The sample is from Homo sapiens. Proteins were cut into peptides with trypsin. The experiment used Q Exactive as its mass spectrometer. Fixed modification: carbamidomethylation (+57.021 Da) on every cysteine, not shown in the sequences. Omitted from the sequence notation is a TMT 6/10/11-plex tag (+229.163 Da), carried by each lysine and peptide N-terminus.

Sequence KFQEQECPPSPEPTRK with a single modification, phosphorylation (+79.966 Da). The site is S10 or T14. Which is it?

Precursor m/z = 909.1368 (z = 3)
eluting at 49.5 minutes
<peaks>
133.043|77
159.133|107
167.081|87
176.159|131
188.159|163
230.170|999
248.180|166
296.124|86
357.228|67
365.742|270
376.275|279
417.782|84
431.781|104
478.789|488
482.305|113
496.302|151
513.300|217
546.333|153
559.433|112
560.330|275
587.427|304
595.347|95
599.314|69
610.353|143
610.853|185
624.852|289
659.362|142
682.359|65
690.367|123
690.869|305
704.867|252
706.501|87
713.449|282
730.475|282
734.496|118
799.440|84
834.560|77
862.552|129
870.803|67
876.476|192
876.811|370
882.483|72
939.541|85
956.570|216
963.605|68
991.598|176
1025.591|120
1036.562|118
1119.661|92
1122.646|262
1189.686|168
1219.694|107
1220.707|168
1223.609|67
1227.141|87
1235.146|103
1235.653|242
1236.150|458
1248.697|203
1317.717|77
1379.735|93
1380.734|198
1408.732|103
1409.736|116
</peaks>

The position is S10, as in KFQEQECPPS(ph)PEPTRK. The evidence from y4++ at 365.742, y6++ at 478.789 and y4 at 730.475 fits S10 and not T14.

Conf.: 99%
Annotated peaks:
376.275  y1
730.475  y4
365.742  y4++
956.570  y6
478.789  y6++
587.427  b1
734.496  b2
862.552  b3
431.781  b3++
991.598  b4
496.302  b4++
1119.661  b5
560.330  b5++
1248.697  b6
624.852  b6++
1408.732  b7
704.867  b7++
713.449  y4-NH3
357.228  y4-NH3++
939.541  y6-NH3
1025.591  y7-H3PO4
513.300  y7-H3PO4++
1122.646  y8-H3PO4
1219.694  y9-H3PO4
610.353  y9-H3PO4++
1379.735  y10-H3PO4
690.367  y10-H3PO4++
559.433  a1
706.501  a2
834.560  a3
963.605  a4
1220.707  a6
1380.734  a7
876.476  precursor-H3PO4+++
133.043  immonium C(cam)
230.170  whole tag
610.853  y9-H3PO4++ iso1
876.811  precursor-H3PO4+++ iso1
1409.736  b7 iso1